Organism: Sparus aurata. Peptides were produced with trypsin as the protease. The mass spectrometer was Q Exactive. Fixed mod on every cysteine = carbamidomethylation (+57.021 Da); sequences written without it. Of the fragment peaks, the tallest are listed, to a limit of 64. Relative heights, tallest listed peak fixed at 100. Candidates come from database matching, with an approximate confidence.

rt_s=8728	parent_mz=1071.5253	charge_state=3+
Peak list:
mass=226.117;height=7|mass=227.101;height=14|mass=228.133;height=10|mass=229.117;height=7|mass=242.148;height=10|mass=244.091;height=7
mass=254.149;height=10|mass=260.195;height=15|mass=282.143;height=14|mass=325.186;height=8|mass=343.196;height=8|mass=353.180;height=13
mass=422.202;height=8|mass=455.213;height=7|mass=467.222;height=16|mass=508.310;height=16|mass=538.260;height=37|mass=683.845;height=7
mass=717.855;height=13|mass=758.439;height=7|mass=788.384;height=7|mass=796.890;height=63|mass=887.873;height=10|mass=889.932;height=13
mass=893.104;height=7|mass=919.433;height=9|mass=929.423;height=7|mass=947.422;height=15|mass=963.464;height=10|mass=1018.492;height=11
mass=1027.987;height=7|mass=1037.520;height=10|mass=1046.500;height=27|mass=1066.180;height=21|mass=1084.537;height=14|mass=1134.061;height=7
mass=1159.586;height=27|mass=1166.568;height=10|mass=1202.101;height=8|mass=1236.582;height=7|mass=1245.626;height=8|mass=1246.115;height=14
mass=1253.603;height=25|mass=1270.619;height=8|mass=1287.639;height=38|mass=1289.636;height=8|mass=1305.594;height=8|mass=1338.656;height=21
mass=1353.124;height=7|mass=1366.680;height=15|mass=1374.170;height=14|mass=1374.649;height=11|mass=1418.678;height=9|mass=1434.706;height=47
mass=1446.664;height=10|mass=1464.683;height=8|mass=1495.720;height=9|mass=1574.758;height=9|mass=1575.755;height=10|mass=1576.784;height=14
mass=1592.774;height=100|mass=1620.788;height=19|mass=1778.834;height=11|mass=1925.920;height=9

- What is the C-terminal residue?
  Lysine [K].

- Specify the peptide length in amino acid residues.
  It contains 28 residues.

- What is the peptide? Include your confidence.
  [Gln->pyro-Glu]-QGLANAGQSHVLQFWPELSEEERDTFLK
Certainty: almost certain, 99%

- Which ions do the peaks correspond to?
  260.195 y2
508.310 y4
1037.520 y8
1166.568 y9
1253.603 y10
1366.680 y11
683.845 y11(2+)
1495.720 y12
1592.774 y13
796.890 y13(2+)
1778.834 y14
889.932 y14(2+)
1925.920 y15
963.464 y15(2+)
1202.101 y19(2+)
1245.626 y20(2+)
282.143 b3
353.180 b4
467.222 b5
538.260 b6
947.422 b10
1046.500 b11
1159.586 b12
1287.639 b13
1434.706 b14
717.855 b14(2+)
1620.788 b15
1353.124 b24(2+)
1236.582 y10-NH3
1574.758 y13-H2O
1575.755 y13-NH3
788.384 y13-NH3(2+)
1018.492 y16-H2O(2+)
929.423 b10-H2O
1270.619 b13-NH3
254.149 a3
325.186 a4
919.433 a10
227.101 internal PE
242.148 internal LQ

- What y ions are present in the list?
  y2, y4, y8, y9, y10, y11, y12, y13, y14, y15, y19 and y20.